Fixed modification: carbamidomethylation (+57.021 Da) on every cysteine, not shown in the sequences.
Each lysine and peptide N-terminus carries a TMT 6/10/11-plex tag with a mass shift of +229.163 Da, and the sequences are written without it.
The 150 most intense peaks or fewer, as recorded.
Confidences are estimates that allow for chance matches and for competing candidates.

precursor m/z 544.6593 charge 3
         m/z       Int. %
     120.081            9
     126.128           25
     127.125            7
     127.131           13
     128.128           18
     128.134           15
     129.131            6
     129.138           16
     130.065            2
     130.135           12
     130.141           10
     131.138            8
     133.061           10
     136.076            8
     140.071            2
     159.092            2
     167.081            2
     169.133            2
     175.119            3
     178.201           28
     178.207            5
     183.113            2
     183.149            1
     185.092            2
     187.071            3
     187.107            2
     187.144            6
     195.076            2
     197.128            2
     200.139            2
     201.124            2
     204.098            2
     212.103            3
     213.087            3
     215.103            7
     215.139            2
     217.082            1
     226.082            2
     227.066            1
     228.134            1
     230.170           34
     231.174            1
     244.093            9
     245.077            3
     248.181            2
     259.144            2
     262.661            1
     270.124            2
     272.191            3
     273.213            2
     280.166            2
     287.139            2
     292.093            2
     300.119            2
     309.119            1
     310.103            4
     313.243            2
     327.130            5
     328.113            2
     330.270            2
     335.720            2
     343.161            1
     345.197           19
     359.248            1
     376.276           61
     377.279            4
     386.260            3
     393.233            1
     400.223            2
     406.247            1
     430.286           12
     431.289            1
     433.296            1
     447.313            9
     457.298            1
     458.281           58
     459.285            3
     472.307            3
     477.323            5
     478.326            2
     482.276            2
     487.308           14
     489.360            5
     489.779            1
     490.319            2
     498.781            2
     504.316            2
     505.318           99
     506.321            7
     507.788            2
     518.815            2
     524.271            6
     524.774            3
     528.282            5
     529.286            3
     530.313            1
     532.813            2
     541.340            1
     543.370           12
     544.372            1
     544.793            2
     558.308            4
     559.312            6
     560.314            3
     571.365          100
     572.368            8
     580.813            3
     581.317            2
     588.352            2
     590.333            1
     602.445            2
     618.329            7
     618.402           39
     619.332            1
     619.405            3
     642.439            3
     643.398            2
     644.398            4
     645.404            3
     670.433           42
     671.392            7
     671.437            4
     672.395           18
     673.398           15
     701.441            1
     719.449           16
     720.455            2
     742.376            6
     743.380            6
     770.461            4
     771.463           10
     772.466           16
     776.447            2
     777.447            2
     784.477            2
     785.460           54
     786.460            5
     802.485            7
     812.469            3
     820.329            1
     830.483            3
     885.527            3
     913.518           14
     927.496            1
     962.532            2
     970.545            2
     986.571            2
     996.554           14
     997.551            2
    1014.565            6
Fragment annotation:
- 376.276: y1
- 505.318: y2
- 618.402: y3
- 719.449: y4
- 962.532: y6
- 345.197: b1
- 458.281: b2
- 571.365: b3
- 670.433: b4
- 785.460: b5
- 913.518: b6
- 1014.565: b7
- 359.248: y1-NH3
- 487.308: y2-H2O
- 701.441: y4-H2O
- 830.483: y5-NH3
- 996.554: b7-H2O
- 430.286: a2
- 642.439: a4
- 885.527: a6
- 986.571: a7
- 187.107: int. VD-CO
- 187.144: int. TI-CO
- 197.128: int. TI-H2O
- 215.103: int. VD
- 215.139: int. TI
- 244.093: int. DQ
- 343.161: int. VDQ
- 230.170: whole tag
- 126.128: reporter ion
- 127.125: reporter ion
- 127.131: reporter ion
- 128.128: reporter ion
- 128.134: reporter ion
- 129.131: reporter ion
- 129.138: reporter ion
- 130.135: reporter ion
- 130.141: reporter ion
- 131.138: reporter ion
- 231.174: whole tag isotope
- 377.279: y1 isotope
- 431.289: a2 isotope
- 459.285: b2 isotope
- 506.321: y2 isotope
- 572.368: b3 isotope
- 619.405: y3 isotope
- 671.437: b4 isotope
- 720.455: y4 isotope
- 786.460: b5 isotope
- 997.551: b7-H2O isotope
Peptide: DLIVDQTIEK
How sure: low, 50%
Also possible: DLLVDQTIEK [low, 50%]
The sequence fits with Ile and with Leu.

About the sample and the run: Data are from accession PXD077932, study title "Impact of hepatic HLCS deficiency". Sampled organism(s): Mus musculus. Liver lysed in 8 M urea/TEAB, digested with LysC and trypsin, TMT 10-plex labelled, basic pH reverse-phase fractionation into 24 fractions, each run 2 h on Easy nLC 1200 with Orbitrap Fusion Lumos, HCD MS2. Sample conditions: run type: fraction series; material: liver; genotype: Hlcs floxed; time: 24 h fasted; tmt mix: eGFP-injected control and iCre-injected Hlcs liver knockout; fraction: 13. The sample was digested using trypsin. The peptide ions were fragmented by HCD; the mass spectrometer was Orbitrap Fusion Lumos.